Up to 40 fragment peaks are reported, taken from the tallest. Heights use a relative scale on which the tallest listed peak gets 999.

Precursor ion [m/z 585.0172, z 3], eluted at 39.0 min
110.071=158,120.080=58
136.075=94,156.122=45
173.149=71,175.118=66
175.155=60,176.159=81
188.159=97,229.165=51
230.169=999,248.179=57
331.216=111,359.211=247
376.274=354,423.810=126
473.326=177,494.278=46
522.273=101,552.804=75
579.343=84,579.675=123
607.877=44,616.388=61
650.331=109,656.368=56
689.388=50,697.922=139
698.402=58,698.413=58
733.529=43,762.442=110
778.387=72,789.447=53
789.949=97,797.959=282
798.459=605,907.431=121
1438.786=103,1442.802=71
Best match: [+229.1629]-EYQQELK[+229.1629]K[+229.1629]
Assignment confidence: very high, 99%
Modifications: a TMT 6/10/11-plex tag on the N-terminus, a TMT 6/10/11-plex tag on K7 and a TMT 6/10/11-plex tag on K8
Calculated monoisotopic mass: 1752.0390 Da
Error: -5.3 ppm
Matched intensity: 54%
Backbone bonds with an ion: 7 of 7
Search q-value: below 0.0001
Protein match: Dedicator of cytokinesis protein 8 (Dock8, Q8C147)
Location: 2042-2049
Measured neutral mass: 1752.030 Da
Order not fixed by the main ion series: none
Peak annotations: {"cleaved tag": 230.169, "y1": 376.274, "b1": 359.211, "y7^2": 697.922, "y3^2": 423.810, "p-NH3^3 isotope": 579.675, "b5": 907.431, "a1": 331.216, "b3": 650.331, "b2": 522.273, "Y immonium": 136.075, "p-NH3^3": 579.343, "b4": 778.387, "y6^2": 616.388, "b7^2": 689.388, "a2": 494.278, "y6-NH3^2": 607.877, "y2": 733.529}

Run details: Species: Mus musculus. The sample: material: CD4+ T cell blasts; extract: streptavidin affinity purification; mixed: p110δ-AviTag vs control pull-down, unstimulated vs TCR-stimulated. Cleavage enzyme: trypsin. Acquisition: HCD on Q Exactive Plus.